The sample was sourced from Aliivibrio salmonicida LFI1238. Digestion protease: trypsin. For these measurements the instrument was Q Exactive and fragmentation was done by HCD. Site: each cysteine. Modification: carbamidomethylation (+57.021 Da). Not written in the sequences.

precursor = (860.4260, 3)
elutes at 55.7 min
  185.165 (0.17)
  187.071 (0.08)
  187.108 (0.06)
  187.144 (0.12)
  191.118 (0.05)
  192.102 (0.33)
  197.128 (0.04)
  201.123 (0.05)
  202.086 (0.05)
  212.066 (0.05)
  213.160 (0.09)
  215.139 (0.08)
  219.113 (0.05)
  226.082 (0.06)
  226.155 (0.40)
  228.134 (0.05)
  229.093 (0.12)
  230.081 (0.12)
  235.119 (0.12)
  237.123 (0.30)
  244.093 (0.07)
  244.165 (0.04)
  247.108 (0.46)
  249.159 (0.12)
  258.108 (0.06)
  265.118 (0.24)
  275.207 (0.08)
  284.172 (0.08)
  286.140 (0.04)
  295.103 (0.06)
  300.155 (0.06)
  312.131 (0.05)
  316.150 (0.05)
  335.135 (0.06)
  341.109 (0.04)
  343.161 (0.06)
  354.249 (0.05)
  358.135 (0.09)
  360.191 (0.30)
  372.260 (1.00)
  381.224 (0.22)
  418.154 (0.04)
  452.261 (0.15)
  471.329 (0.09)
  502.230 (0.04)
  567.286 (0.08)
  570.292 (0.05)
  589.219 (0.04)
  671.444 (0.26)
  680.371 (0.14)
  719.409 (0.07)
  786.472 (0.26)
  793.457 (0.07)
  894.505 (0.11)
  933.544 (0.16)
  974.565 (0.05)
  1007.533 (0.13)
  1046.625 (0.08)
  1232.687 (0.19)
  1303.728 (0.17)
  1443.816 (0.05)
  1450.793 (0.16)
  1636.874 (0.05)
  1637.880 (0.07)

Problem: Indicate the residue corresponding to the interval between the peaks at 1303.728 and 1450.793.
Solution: A residue mass of 147.068, that of phenylalanine (F), matches the observed gap of 147.065.

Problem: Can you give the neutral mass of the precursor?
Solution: Evaluating 3 × (m/z − 1.00728) gives 2578.256 Da.

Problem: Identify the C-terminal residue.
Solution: K, that is, lysine.

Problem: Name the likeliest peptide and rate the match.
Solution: YTLYGNCAWFAGELFN(deam)SLVPKK
P(correct): 99%
Could also be: n/a

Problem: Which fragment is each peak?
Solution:
* 185.165 = int LV-CO
* 187.071 = int GE
* 187.144 = int TL-CO
* 191.118 = int FA-CO
* 197.128 = int VP
* 201.123 = int SL
* 213.160 = int LV
* 215.139 = int TL
* 219.113 = int FA
* 226.155 = int PK
* 237.123 = a2
* 247.108 = b2-H2O
* 258.108 = int AGE
* 265.118 = b2
* 275.207 = y2
* 300.155 = int GEL
* 316.150 = int N(deam)SL
* 335.135 = int YGN
* 354.249 = y3-H2O
* 360.191 = b3-H2O
* 372.260 = y3
* 418.154 = int CAW
* 471.329 = y4
* 671.444 = y6
* 786.472 = y7
* 933.544 = y8
* 1046.625 = y9
* 1232.687 = y11
* 1303.728 = y12
* 1450.793 = y13
* 1636.874 = y14
* 1637.880 = y14 M+1

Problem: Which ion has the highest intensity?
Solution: m/z: 372.260 | Ion: y3 | Description: the last 3 residues (PKK), charge 1+

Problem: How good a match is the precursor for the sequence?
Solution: m/z (calc) = 860.4262; error = -0.2 ppm.